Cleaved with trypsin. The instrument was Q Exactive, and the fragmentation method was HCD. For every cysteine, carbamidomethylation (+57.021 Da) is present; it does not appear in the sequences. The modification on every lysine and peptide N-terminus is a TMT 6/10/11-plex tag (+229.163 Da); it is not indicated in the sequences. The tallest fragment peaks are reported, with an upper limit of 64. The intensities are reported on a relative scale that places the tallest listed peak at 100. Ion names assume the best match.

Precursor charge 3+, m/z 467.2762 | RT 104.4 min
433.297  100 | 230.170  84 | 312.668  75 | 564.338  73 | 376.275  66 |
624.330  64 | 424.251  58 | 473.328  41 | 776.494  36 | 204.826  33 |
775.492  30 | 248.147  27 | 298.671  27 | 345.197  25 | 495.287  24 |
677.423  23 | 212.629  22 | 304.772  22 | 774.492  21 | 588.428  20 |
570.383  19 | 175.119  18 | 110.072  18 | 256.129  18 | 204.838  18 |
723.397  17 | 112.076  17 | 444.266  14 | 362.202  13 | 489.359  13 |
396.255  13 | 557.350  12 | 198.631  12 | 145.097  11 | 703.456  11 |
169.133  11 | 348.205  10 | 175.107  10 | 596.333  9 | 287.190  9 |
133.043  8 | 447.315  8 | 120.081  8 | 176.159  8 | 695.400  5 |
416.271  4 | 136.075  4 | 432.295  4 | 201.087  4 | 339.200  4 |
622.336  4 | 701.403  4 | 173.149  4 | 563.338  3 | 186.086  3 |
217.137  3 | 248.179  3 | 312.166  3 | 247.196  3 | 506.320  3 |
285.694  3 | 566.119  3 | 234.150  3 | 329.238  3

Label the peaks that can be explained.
{"110.072": "immonium H", "201.087": "int(AE)", "212.629": "b_2²⁺", "230.170": "tag ion", "248.147": "b_3²⁺", "287.190": "b_1", "312.668": "b_4²⁺", "362.202": "b_5²⁺", "376.275": "y_1", "396.255": "a_2", "416.271": "y_2-NH3", "424.251": "b_2", "433.297": "y_2", "444.266": "y_6-H2O²⁺", "495.287": "b_3", "564.338": "y_3", "596.333": "a_4", "624.330": "b_4", "677.423": "y_4", "695.400": "a_5", "723.397": "b_5", "776.494": "y_5"}

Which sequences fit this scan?
GHAEVLMGK
Certainty: 99%

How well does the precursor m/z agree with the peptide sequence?
m/z (calc) = 467.2759; error = +0.6 ppm.

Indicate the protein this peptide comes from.
Large ribosomal subunit protein uL10 (Q2N1B1), residues 13 to 21.